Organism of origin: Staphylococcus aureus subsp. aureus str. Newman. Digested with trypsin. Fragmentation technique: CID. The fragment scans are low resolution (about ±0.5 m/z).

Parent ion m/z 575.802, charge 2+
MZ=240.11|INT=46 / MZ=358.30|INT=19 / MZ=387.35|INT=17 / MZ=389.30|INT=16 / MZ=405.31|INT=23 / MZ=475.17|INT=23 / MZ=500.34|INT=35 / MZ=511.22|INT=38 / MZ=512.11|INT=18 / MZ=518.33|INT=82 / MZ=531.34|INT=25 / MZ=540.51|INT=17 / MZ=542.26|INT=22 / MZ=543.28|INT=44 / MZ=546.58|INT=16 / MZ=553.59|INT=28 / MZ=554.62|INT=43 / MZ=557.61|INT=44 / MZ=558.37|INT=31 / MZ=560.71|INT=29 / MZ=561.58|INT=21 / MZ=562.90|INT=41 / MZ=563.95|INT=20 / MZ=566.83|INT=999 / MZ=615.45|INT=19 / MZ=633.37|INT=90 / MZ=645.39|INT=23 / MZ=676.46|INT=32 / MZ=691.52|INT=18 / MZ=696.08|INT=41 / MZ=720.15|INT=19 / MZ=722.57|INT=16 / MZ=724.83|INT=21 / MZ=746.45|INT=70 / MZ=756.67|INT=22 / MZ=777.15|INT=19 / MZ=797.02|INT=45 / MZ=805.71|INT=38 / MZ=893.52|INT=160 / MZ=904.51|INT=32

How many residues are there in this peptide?
9 amino acid residues.

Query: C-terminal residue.
K (lysine).

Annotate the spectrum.
240.11 → b2-H2O
389.30 → y3
405.31 → b3
518.33 → y4 or b4
566.83 → p-H2O++
633.37 → y5 or b5
746.45 → y6
893.52 → y7

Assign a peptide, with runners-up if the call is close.
EKFLDELEK [confident, 99%]

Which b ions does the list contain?
b3.

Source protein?
Global transcriptional regulator CodY (codY, A6QGF5), residues 247 to 255.

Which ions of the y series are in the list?
y3, y6 and y7.

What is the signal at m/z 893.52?
m/z 893.52 is y7: the last 7 residues (FLDELEK), charge 1+.